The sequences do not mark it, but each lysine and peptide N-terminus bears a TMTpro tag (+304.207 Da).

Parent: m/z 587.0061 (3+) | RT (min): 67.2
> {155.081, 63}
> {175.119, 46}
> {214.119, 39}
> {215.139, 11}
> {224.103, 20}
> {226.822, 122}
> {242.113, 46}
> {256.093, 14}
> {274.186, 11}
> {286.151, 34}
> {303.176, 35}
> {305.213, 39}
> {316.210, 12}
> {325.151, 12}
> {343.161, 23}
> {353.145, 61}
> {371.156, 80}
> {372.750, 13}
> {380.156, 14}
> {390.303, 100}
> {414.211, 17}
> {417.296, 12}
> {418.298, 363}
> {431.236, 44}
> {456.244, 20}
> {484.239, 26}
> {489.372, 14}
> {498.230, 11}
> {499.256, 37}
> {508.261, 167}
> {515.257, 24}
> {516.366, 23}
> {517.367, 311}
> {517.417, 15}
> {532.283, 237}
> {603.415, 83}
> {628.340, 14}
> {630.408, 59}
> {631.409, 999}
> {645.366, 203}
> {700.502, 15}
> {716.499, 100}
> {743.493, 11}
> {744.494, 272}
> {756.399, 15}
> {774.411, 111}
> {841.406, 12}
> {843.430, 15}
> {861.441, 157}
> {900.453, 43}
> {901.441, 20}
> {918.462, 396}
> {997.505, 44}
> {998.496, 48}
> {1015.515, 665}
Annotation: b3 at 631.409 | y9 at 1015.515 | y8 at 918.462 | b1 at 418.298 | b2 at 517.367 | b4 at 744.494 | y4 at 532.283 | y5 at 645.366 | y9^2 at 508.261 | y7 at 861.441 | y6 at 774.411 | a1 at 390.303 | a4 at 716.499 | a3 at 603.415 | int PGSE at 371.156 | int PG at 155.081 | y9-NH3 at 998.496 | y1 at 175.119 | int PGS at 242.113 | y9-H2O at 997.505 | y3 at 431.236 | y8-H2O at 900.453 | int VN at 214.119 | cleaved tag at 305.213 | y9-H2O^2 at 499.256 | y2 at 303.176 | y2-NH3 at 286.151 | int PGSEI at 484.239 | y4-NH3 at 515.257 | y8-NH3 at 901.441 | int PGS-H2O at 224.103 | y3-NH3 at 414.211 | y7-H2O at 843.430 | y6-H2O at 756.399 | y5-NH3 at 628.340 | a2 at 489.372 | int IT at 215.139
Top candidate: IVNLPGSEITQQR [almost certain, 99%]
Modified residues: only the fixed ones; Chemical formula: C70[13C]7H132N20[15N]2O24; Monoisotopic mass: 1757.9960 Da; Precursor error: +0.2 ppm; Explained intensity: 92%; Neutral mass: 1757.996 Da; Order not fixed by the main ion series: none

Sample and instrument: The protease used was trypsin. The mass spectrometer used for acquisition was Orbitrap Fusion Lumos.